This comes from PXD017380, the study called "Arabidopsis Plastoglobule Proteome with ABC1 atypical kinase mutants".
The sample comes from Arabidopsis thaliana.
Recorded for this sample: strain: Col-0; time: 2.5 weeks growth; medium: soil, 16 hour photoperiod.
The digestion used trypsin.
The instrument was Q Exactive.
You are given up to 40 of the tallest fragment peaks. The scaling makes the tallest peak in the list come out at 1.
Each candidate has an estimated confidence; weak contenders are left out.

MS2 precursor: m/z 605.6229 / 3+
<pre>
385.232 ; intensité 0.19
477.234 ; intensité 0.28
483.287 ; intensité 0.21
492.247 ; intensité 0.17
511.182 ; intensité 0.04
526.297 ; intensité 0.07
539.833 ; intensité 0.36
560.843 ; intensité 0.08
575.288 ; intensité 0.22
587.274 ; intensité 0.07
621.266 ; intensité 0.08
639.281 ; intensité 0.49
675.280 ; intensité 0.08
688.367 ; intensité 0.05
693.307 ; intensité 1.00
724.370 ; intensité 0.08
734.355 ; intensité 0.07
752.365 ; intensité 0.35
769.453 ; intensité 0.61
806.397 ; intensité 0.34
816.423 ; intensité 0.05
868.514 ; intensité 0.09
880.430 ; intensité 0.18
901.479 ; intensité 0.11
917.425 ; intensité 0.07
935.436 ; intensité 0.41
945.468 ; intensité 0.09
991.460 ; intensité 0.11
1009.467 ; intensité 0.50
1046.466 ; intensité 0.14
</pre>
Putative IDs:
1. KTFDM[Oxidation]IQEISESENK | 0.99
Modified residues: oxidation on M5
Chemical formula: C76H123N19O30S
Theoretical neutral mass: 1813.8404 Da
Share of listed intensity explained: 71%
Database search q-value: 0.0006
Neutral mass: 1813.847 Da
Stretches of unproven order: K1-D4, S10-E11, S12-K15
Fragment annotation:
y(4) 477.23
b(4) 492.25
b(5)-CH4SO 575.29
b(5)-H2O 621.27
b(5) 639.28
b(6)-CH4SO 688.37
y(6) 693.31
a(6) 724.37
b(6)-H2O 734.36
b(6) 752.37
y(7) 806.40
b(7)-CH4SO 816.42
b(7) 880.43
y(8)-H2O 917.43
y(8) 935.44
b(8)-CH4SO 945.47
b(8)-H2O 991.46
b(8) 1009.47
y(9)-NH3 1046.47